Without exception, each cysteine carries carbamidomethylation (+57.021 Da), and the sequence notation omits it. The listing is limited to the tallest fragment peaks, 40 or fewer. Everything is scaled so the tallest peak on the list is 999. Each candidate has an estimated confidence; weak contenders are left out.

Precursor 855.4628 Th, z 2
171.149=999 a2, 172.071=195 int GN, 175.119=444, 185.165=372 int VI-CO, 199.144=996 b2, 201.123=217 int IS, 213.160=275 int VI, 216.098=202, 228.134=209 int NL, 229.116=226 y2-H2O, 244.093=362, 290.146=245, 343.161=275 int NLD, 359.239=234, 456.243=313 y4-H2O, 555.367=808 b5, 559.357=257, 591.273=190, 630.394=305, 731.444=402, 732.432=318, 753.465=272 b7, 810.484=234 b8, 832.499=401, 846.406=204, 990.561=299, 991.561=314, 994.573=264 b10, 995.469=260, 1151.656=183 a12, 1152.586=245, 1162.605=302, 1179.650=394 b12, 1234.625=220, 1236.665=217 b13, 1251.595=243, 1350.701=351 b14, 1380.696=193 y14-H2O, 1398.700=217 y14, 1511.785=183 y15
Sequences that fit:
1. VVISRPTGPSGQGNLDI (prob. 99%)
Modifications: none
Calculated monoisotopic mass: 1708.9108 Da
Cleavages seen: 9 of 16
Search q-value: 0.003
Neutral mass: 1708.911 Da
Termini: one end was not made by the enzyme
Order not fixed by the main ion series: S4-R5, P6-T7, P9-S10, G11-Q12, L15-I17

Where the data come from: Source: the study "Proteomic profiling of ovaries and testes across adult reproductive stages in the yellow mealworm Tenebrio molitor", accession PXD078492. Material from Tenebrio molitor was analysed. The sample: material: ovary; time: 1 days post-eclosion. The digesting enzyme was trypsin. The instrument in this experiment was Q Exactive HF; ions were fragmented by HCD.